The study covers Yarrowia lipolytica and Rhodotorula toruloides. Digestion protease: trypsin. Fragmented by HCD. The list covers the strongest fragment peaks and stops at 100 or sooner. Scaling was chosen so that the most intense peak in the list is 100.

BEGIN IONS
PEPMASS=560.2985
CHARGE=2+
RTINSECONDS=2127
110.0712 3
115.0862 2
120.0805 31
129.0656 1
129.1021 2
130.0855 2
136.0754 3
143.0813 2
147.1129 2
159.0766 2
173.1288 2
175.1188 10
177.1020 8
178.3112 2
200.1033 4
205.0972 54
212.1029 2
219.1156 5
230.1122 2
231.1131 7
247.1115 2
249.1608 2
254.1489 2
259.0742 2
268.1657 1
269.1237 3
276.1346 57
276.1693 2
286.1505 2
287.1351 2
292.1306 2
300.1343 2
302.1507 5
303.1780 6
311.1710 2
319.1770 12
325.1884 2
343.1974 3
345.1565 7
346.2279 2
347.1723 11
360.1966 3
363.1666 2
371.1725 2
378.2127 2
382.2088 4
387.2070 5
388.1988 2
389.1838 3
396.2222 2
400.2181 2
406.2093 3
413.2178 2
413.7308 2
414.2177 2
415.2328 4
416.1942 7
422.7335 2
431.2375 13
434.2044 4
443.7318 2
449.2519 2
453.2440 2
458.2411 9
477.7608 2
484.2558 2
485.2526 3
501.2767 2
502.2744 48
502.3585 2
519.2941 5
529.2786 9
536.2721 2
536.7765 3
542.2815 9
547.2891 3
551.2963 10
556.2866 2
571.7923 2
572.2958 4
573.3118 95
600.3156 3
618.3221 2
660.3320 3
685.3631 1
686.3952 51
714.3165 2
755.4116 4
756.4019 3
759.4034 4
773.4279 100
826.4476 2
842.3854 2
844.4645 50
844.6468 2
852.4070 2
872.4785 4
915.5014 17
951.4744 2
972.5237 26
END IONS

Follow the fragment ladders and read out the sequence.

The 2+ precursor ion, m/z 560.2985, has neutral mass 1118.582 Da.

From a start of water plus a proton (19.018), the y ions read from the C-terminal end:
y1 175.1188: +156.1010 = R
y2 303.1780: +128.0592 = Q
y3 431.2375: +128.0595 = Q
y4 502.2744: +71.0369 = A
y5 573.3118: +71.0374 = A
y6 686.3952: +113.0834 = L/I
y7 773.4279: +87.0327 = S
y8 844.4645: +71.0366 = A
y9 915.5014: +71.0369 = A
y10 972.5237: +57.0223 = G
Mass difference, last y ion to MH+: 147.07 = F

Starting from a proton (1.007), the b series reads from the N-terminus:
b2 205.0972: +204.0899 = tentatively F + G, order unknown
b3 276.1346: +71.0374 = A
b4 347.1723: +71.0377 = A
b5 434.2044: +87.0321 = S
b6 547.2891: +113.0847 = L/I
b7 618.3221: +71.0330 = A

Match = FGAASLAAQQR, mass (calc.) = 1118.583 Da. The ladders do not distinguish L from I.

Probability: 99%
Assigned peaks: 115.0862 = int(AA-CO), 120.0805 = imm(F), 129.0656 = int(GA), 143.0813 = int(AA), 159.0766 = int(AS), 175.1188 = y1, 177.1020 = a2, 200.1033 = int(AQ), 205.0972 = b2, 212.1029 = int(AAS-H2O), 230.1122 = int(AAS), 276.1346 = b3, 286.1505 = y2-NH3, 287.1351 = int(GAAS), 303.1780 = y2, 319.1770 = a4, 343.1974 = int(AASL), 347.1723 = b4, 378.2127 = y7-H2O(2+), 406.2093 = a5, 413.7308 = y8-H2O(2+), 416.1942 = b5-H2O, 422.7335 = y8(2+), 431.2375 = y3, 434.2044 = b5, 449.2519 = y9-H2O(2+), 477.7608 = y10-H2O(2+), 485.2526 = y4-NH3, 502.2744 = y4, 519.2941 = a6, 529.2786 = b6-H2O, 547.2891 = b6, 551.2963 = precursor-H2O(2+), 556.2866 = y5-NH3, 573.3118 = y5, 600.3156 = b7-H2O, 618.3221 = b7, 686.3952 = y6, 755.4116 = y7-H2O, 756.4019 = y7-NH3, 773.4279 = y7, 826.4476 = y8-H2O, 844.4645 = y8, 915.5014 = y9, 972.5237 = y10